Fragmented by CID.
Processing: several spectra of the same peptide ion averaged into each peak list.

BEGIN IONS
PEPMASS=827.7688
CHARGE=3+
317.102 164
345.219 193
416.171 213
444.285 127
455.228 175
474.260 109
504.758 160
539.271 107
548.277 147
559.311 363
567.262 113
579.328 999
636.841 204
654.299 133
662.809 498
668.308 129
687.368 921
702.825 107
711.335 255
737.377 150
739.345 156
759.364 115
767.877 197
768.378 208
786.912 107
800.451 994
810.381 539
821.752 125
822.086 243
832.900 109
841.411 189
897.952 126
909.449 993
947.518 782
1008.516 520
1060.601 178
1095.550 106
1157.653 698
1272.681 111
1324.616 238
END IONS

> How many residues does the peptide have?
Number of residues: 23.

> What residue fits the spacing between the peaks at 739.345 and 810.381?
Observed 71.036, residue mass 71.037, matched to alanine (A).

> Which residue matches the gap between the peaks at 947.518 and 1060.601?
A gap of 113.083 fits leucine or isoleucine (L/I), residue mass 113.084.

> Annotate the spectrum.
y3 +LGR = 345.219 | y4 +V = 444.285 | y5 +D = 559.311 | y6 +Q = 687.368 | y7 +L = 800.451 | y8 +F = 947.518 | y8++ = 474.260 | y9 +L = 1060.601 | y10 +P = 1157.653 | y10++ = 579.328 | y11 +D = 1272.681 | y11++ = 636.841 | y13++ +SN = 737.377 | y14++ +V = 786.912 | b5 = 567.262 | b6 +T = 668.308 | b7 +A = 739.345 | b8 +A = 810.381 | b9 +V = 909.449 | b9++ = 455.228 | b10 +V = 1008.516 | b10++ = 504.758 | b11 +S = 1095.550 | b11++ = 548.277 | b13 +ND = 1324.616 | b13++ = 662.809 | b14++ +P = 711.335 | b15++ +L = 767.877 | b16++ +F = 841.411 | b17++ +L = 897.952 | b11-H2O++ = 539.271 | b13-NH3++ = 654.299 | b14-NH3++ = 702.825 | b15-NH3++ = 759.364 | b16-NH3++ = 832.900 | p-H2O+++ = 821.752 | p-NH3+++ = 822.086 | int(SND) = 317.102 | int(VSND) = 416.171 | b15++ 13C = 768.378

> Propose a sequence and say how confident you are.
- MNAHLTAAVVSNDPLFLQDVLGR - 0.99